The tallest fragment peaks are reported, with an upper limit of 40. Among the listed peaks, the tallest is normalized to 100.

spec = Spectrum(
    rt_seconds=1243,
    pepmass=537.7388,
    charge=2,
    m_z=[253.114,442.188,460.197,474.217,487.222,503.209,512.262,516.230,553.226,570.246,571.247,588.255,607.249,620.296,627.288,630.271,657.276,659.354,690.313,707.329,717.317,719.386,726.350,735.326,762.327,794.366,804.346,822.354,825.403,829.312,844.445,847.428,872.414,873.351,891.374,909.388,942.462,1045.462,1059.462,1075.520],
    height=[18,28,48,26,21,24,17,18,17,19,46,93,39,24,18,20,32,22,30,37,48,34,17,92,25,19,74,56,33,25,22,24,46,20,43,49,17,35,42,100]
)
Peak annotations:
m/z 253.114: y2
m/z 487.222: y4
m/z 872.414: y7
m/z 460.197: b4
m/z 588.255: b5
m/z 735.326: b6
m/z 822.354: b7
m/z 909.388: b8
m/z 442.188: b4-H2O
m/z 570.246: b5-H2O
m/z 571.247: b5-NH3
m/z 717.317: b6-H2O
m/z 804.346: b7-H2O
m/z 891.374: b8-H2O
m/z 707.329: a6
m/z 794.366: a7
Proposed peptides:
- DSKEQFSSF, 99%
Modified residues: none; Calculated monoisotopic mass: 1073.4666 Da; Precursor mass error: -3.3 ppm; Intensity explained: 52%; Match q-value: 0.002; Source protein: Polycomb group protein ASXL1 (ASXL1, Q8IXJ9); Residues: 1230-1238; Measured neutral mass: 1073.463 Da

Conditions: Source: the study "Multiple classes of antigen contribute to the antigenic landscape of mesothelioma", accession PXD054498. Sample: Homo sapiens. Sample conditions: material: pleural effusion cells; clinical group: epithelioid malignant pleural mesothelioma; extract: HLA class I peptides (W6/32 immunoprecipitation). Take into account that no protease digestion was applied to these peptides. Instrument for these spectra: Bruker Daltonics timsTOF series.